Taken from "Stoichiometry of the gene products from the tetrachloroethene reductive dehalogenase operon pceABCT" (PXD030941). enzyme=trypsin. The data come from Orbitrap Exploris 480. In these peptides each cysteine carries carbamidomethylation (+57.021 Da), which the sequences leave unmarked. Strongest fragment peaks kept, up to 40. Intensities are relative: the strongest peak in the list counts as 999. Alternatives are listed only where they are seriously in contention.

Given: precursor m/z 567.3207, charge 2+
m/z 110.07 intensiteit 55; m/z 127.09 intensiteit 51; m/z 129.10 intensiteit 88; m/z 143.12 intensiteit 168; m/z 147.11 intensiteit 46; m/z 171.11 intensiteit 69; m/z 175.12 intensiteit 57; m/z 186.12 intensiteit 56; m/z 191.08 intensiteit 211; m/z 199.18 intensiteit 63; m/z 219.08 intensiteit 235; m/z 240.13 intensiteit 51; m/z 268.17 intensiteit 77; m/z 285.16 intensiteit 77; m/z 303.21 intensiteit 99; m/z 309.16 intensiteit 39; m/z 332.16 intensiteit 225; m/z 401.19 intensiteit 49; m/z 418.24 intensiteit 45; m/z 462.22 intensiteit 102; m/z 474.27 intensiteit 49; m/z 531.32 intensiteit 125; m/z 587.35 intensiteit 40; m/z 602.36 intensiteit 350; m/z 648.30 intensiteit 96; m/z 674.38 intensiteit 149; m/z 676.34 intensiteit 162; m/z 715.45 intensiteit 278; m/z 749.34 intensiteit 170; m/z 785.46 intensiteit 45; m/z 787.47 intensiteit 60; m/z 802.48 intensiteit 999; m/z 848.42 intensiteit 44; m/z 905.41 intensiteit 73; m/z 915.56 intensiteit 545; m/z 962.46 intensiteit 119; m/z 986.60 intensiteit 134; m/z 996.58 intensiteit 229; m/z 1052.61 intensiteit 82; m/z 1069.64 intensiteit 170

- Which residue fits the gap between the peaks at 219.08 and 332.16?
  Gap 113.08: leucine or isoleucine (L/I), residue mass 113.08.

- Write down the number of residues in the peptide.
  Length: 10 residues.

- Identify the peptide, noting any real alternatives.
  M[Oxidation]ALSLAIDRK (99%)

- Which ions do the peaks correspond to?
  802.48 = y7; 915.56 = y8; 602.36 = y5; 715.45 = y6; 219.08 = b2; 332.16 = b3; 191.08 = a2; 986.60 = y9; 531.32 = y4; 303.21 = y2; 129.10 = y1-H2O; 268.17 = b3-CH4SO; 401.19 = b4-H2O; 147.11 = y1; 418.24 = y3; 785.46 = y7-NH3

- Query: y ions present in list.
  y1, y2, y3, y4, y5, y6, y7, y8 and y9.